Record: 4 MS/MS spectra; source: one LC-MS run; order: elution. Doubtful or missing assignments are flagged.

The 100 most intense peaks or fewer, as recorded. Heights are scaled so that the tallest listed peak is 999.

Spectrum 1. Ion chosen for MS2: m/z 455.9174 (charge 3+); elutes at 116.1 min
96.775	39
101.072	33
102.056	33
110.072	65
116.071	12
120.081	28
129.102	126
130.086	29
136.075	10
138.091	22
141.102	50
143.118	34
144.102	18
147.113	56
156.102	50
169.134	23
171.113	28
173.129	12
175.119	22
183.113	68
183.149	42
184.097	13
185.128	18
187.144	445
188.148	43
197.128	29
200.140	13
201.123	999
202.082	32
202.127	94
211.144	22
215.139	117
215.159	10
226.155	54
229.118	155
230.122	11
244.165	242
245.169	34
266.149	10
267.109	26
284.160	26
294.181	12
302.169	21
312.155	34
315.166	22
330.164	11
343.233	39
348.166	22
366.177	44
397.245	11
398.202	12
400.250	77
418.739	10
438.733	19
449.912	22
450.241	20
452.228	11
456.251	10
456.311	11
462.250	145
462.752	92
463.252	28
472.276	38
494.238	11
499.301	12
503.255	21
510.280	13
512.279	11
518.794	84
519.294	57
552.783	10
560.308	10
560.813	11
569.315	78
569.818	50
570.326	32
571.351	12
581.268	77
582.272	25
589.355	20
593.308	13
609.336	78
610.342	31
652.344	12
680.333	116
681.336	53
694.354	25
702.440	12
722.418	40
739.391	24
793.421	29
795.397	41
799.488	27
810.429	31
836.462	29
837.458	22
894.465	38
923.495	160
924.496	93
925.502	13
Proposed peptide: none found

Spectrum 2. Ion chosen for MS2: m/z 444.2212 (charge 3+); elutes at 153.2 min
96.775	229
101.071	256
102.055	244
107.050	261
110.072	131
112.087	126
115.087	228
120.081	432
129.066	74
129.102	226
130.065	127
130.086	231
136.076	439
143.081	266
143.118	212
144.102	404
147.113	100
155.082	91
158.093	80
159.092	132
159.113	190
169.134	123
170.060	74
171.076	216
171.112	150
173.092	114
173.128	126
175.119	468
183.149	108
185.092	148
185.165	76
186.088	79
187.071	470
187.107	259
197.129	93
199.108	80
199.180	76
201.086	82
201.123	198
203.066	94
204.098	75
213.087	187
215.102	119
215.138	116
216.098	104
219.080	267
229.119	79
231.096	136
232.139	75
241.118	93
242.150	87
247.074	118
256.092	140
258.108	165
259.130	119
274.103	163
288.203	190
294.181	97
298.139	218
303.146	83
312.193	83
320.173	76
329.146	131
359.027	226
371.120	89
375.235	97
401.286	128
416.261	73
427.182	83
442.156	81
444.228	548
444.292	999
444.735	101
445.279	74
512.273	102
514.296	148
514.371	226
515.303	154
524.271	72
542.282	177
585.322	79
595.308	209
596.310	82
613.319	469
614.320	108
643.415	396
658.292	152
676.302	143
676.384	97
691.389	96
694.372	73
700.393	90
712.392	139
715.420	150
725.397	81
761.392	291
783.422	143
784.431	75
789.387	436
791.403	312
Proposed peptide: TPLTEAVAAADSQG
Certainty: high
Theoretical neutral mass: 1329.6412 Da; Mass error: +0.4 ppm; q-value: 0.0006
Annotation:
m/z 101.07: imm(Q)
m/z 102.06: imm(E)
m/z 171.11: a(2)
m/z 186.09: y(2)-H2O
m/z 187.07: y(2)-NH3
m/z 199.11: b(2)
m/z 204.10: y(2)
m/z 274.10: y(3)-NH3
m/z 294.18: b(3)-H2O
m/z 312.19: b(3)
m/z 444.23: precursor^3
m/z 514.30: a(5)
m/z 524.27: b(5)-H2O
m/z 542.28: b(5)
m/z 585.32: a(6)
m/z 595.31: b(6)-H2O
m/z 596.31: b(6)-H2O iso1
m/z 613.32: b(6)
m/z 614.32: b(6) iso1
m/z 694.37: b(7)-H2O
m/z 712.39: b(7)
m/z 783.42: b(8)
m/z 784.43: b(8) iso1
m/z 789.39: y(9)

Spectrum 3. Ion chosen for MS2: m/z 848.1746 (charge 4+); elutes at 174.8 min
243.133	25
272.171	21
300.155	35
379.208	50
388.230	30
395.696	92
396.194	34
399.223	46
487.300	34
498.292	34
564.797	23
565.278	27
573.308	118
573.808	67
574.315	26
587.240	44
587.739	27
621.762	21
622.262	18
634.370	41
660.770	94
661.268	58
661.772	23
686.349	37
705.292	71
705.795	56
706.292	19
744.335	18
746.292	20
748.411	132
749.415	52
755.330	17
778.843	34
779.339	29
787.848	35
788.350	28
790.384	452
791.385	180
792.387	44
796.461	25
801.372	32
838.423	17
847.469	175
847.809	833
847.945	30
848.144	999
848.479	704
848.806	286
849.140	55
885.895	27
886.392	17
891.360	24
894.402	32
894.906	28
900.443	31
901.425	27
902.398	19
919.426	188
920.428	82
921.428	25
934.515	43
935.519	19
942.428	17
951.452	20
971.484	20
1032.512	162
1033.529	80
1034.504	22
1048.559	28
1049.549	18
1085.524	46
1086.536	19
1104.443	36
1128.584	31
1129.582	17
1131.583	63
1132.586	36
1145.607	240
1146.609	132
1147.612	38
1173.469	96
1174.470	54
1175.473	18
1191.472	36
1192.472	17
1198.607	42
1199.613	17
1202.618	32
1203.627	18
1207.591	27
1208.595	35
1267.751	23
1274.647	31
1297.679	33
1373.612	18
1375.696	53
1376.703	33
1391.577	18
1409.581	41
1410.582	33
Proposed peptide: AAEYM[Oxidation]THAPNASINSVGGIITEPNAVNFVN[Deamidated]LR picked at isotope +2
Certainty: very low
Competing matches: AAEYM[Oxidation]THAPNASINSVGGIITEPNAVN[Deamidated]FVNLR picked at isotope +2 (very low); AAEYM[Oxidation]THAPNASINSVGGIITEPN[Deamidated]AVNFVNLR picked at isotope +2 (very low)
Annotation (first sequence):
m/z 243.13: y(4)-NH3^2
m/z 587.24: b(11)^2
m/z 587.74: b(11)^2 iso1
m/z 621.76: b(12)-H2O^2
m/z 622.26: b(12)-H2O^2 iso1
m/z 744.34: b(14)^2
m/z 778.84: b(15)-H2O^2
m/z 779.34: b(15)-H2O^2 iso1
m/z 787.85: b(15)^2
m/z 788.35: b(15)^2 iso1
m/z 885.90: b(18)-NH3^2
m/z 886.39: b(18)-NH3^2 iso1
m/z 891.36: b(8)
m/z 894.40: b(18)^2
m/z 894.91: b(18)^2 iso1
m/z 942.43: b(19)-NH3^2
m/z 1173.47: b(11)
m/z 1174.47: b(11) iso1
m/z 1175.47: b(11) iso2
m/z 1373.61: b(13)

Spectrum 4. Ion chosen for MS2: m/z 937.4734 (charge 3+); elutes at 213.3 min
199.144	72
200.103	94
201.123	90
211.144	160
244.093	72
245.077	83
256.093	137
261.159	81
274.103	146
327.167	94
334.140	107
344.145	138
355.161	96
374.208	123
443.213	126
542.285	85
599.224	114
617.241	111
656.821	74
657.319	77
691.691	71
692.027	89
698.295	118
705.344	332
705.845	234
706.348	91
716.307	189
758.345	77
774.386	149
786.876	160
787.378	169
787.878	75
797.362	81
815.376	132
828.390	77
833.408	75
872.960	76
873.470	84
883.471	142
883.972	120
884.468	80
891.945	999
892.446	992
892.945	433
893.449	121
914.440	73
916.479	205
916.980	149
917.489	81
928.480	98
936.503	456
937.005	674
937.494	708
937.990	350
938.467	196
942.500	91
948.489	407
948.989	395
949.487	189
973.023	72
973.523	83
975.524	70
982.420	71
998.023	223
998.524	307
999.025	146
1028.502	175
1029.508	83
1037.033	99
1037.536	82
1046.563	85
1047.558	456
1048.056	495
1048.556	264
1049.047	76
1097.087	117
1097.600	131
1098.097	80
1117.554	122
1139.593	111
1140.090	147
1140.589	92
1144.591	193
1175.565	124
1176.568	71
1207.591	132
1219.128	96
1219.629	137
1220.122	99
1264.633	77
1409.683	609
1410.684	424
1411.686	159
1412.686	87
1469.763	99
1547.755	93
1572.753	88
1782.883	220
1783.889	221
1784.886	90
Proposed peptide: ADGMDQVVVLPLYPHFSISTSGSSFR
Certainty: fairly high
Theoretical neutral mass: 2809.3745 Da; Mass error: +8.5 ppm; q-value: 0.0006
Annotation:
m/z 244.09: b(3)
m/z 374.21: int(PLY)
m/z 656.82: y(12)^2
m/z 657.32: y(12)^2 iso1
m/z 705.34: y(13)^2
m/z 705.85: y(13)^2 iso1
m/z 706.35: y(13)^2 iso2
m/z 786.88: y(14)^2
m/z 787.38: y(14)^2 iso1
m/z 787.88: y(14)^2 iso2
m/z 828.39: y(8)
m/z 891.95: b(16)^2
m/z 892.45: b(16)^2 iso1
m/z 892.95: b(16)^2 iso2
m/z 893.45: b(16)^2 iso3
m/z 948.49: y(17)^2
m/z 948.99: y(17)^2 iso1
m/z 949.49: y(17)^2 iso2
m/z 998.02: y(18)^2
m/z 998.52: y(18)^2 iso1
m/z 999.03: y(18)^2 iso2
m/z 1028.50: b(10)
m/z 1029.51: b(10) iso1
m/z 1047.56: y(19)^2
m/z 1048.06: y(19)^2 iso1
m/z 1048.56: y(19)^2 iso2
m/z 1049.05: y(19)^2 iso3
m/z 1097.09: y(20)^2
m/z 1097.60: y(20)^2 iso1
m/z 1098.10: y(20)^2 iso2
m/z 1175.57: y(11)
m/z 1176.57: y(11) iso1
m/z 1409.68: y(13)
m/z 1410.68: y(13) iso1
m/z 1411.69: y(13) iso2
m/z 1412.69: y(13) iso3
m/z 1572.75: y(14)
m/z 1782.88: b(16)
m/z 1783.89: b(16) iso1
m/z 1784.89: b(16) iso2

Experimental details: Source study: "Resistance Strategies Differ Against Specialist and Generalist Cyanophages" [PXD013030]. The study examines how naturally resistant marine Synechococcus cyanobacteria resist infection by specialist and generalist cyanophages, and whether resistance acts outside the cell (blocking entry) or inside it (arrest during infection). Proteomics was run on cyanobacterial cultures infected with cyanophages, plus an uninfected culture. Sample conditions: organism: Synechococcus; treatment: cyanophage infection. Digestion enzyme: trypsin. Spectra from Q Exactive, fragmentation method HCD.